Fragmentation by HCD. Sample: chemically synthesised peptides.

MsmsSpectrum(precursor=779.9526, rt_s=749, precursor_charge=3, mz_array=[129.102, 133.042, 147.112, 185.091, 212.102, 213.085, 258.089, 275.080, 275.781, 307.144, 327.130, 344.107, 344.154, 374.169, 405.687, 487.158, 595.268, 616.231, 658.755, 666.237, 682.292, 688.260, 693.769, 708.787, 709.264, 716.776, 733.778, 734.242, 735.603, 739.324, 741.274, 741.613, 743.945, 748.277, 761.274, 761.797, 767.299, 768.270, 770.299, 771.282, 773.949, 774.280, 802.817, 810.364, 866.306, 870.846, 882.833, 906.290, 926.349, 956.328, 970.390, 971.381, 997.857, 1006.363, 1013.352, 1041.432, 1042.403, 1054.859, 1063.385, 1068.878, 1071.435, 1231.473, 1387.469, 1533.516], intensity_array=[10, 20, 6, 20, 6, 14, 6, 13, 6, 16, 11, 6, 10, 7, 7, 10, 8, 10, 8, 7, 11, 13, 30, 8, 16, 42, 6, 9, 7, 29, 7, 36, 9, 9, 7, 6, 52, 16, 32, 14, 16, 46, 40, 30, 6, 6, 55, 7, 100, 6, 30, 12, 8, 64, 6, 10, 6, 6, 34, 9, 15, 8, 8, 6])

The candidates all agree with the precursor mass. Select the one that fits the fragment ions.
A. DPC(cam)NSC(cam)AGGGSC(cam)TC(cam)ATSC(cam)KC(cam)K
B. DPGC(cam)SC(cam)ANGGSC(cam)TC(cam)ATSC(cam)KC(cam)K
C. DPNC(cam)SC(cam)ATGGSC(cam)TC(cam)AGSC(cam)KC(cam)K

Candidate C. b and y ions with a match: 11 for A, 6 for B and 22 for C.

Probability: 99%
Labelled peaks: y1-H2O 129.10, imm. C(cam) 133.04, y1 147.11, a2 185.09, PN internal 212.10, b2 213.09, NC(cam) internal 275.08, y2 307.14, b3 327.13, y7++ 405.69, b4 487.16, y4 595.27, y10++ 616.23, y5 682.29, y12++ 688.26, y19+++ 709.26, y13++ 716.78, y6 739.32, y20+++ 741.61, y14++ 767.30, parent-H2O+++ 773.95, parent-NH3+++ 774.28, y15++ 802.82, y7 810.36, y16++ 882.83, y17++ 926.35, y8 970.39, y18-NH3++ 997.86, y18++ 1006.36, y19-NH3++ 1054.86, y19++ 1063.39, y9 1071.44, y10 1231.47